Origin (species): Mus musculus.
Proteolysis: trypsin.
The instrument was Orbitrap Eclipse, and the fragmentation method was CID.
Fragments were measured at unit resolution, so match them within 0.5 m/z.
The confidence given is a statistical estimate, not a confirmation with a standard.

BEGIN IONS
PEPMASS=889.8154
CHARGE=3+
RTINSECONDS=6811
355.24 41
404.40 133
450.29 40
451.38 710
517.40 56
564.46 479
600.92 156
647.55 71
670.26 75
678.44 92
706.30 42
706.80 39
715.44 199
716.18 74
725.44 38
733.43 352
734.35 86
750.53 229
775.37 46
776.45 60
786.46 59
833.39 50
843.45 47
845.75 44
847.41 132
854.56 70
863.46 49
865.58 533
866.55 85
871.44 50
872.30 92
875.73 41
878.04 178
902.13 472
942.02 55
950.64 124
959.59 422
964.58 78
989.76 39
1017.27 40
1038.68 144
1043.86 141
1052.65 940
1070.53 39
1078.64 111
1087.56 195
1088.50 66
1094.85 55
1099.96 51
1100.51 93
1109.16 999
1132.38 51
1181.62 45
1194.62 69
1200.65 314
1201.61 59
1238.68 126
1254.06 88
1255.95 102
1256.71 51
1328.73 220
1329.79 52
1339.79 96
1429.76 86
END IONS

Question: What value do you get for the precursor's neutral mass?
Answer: Multiplying (m/z − 1.00728) by 3 gives a neutral mass of 2666.424 Da.

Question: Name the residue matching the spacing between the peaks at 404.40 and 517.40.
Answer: The observed gap, 113.00, agrees with the residue mass of leucine or isoleucine (L/I), 113.08.

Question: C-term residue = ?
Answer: The residue is lysine (K).

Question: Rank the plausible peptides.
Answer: [+304.2071]-VITDPEQLQTC[+57.0215]NVDWLK[+304.2071]
Probability correct: 0.99

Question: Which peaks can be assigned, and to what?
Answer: 1109.16 (b16++) | 1052.65 (b15++) | 451.38 (y1) | 865.58 (y4) | 564.46 (y2) | 902.13 (b13++) | 959.59 (b6 or b14++) | 733.43 (b4) | 1200.65 (b8) | 750.53 (y3) | 1328.73 (b9) | 715.44 (b10++ or b4-H2O) | 1087.56 (b7) | 600.92 (b8++) | 404.40 (b1) | 1238.68 (y7) | 950.64 (b14-H2O++) | 1078.64 (y6) | 1339.79 (y8) | 1429.76 (b10) | 866.55 (y4 iso1) | 964.58 (y5) | 1088.50 (b7 iso1) | 1201.61 (b8 iso1) | 786.46 (b11-H2O++) | 517.40 (b2) | 1329.79 (b9 iso1) | 843.45 (b12-H2O++) | 1070.53 (b7-NH3) | 725.44 (y9-H2O++)

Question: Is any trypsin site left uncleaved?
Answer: Count: 0.